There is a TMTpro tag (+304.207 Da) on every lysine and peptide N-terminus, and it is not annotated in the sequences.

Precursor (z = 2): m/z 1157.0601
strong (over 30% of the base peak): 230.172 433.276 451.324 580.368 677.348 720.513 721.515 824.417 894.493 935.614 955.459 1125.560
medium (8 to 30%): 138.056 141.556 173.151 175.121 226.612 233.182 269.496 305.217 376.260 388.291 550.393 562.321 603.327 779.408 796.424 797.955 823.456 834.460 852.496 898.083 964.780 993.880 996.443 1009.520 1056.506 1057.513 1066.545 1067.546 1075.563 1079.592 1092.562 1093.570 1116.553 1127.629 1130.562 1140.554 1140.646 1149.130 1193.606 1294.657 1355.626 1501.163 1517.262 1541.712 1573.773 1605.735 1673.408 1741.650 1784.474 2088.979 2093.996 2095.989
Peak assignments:
| m/z | ion |
|---|---|
| 451.324 | y1 |
| 580.368 | y2 |
| 823.456 | y4 |
| 894.493 | y5 |
| 1009.520 | y6 |
| 433.276 | b1 |
| 562.321 | b2 |
| 677.348 | b3 |
| 824.417 | b4 |
| 955.459 | b5 |
| 1056.506 | b6 |
| 1092.562 | y7-CH4SO |
| 1193.606 | y8-CH4SO |
| 1294.657 | y9-CH4SO |
| 1355.626 | b9-CH4SO |
| 796.424 | a4 |
| 305.217 | whole tag |
| 1057.513 | b6 iso1 |
| 1093.570 | y7-CH4SO iso1 |
Putative peptide: QEDFMTTM(+15.99)DANEEK (high)
Modifications: oxidation on M8; Formula: C84[13C]14H155N19[15N]4O36S2; Calculated monoisotopic mass: 2312.0798 Da; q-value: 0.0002; Protein's organism: Mus musculus; Neutral mass: 2312.106 Da; Order not shown by the fragments: T7-M8, N11-E12

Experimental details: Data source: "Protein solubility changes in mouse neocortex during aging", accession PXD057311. Derived from Mus musculus. The study examines how protein solubility changes in mouse neocortex during aging, profiling the insoluble proteome (insolubilome) as a readout of proteostasis. Neocortex tissue fractions from mice of different ages were labelled with 18-plex TMT, pooled and fractionated, so every run contains all conditions. Sample details: run type: fraction series; material: neocortex; fraction: basic pH fraction 42. Peptides were produced with trypsin as the protease. Instrument = Orbitrap Exploris 480; fragmentation = HCD.